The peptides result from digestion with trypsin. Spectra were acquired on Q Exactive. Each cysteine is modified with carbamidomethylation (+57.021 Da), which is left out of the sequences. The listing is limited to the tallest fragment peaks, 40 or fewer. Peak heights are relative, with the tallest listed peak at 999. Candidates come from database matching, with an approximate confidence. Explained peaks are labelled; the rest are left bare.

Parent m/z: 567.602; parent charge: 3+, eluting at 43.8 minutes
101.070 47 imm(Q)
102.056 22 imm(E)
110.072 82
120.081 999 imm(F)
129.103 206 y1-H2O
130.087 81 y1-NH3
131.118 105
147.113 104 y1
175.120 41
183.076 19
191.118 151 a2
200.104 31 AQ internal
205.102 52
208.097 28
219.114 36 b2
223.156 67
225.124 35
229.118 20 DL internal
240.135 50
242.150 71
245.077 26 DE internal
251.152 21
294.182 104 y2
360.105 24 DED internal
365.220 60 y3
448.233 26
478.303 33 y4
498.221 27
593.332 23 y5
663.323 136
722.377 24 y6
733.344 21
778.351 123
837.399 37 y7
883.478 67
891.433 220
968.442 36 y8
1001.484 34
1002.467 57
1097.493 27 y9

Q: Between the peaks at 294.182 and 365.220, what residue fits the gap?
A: The distance between the peaks is 71.038, which fits the residue mass of alanine (A), 71.037.

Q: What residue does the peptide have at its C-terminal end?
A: Lysine, written K.

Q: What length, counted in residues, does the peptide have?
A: 14 residues.

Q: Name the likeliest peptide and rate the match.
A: {"FAQEKEMDEDLAFK": "secure, 99%"}
Probable co-eluting peptide: LQLDSQWSR, charge 2, m/z 566.79; its peaks: y1 175.12, b2 242.15, y3 448.23, y5 663.32, y6 778.35, y7 891.43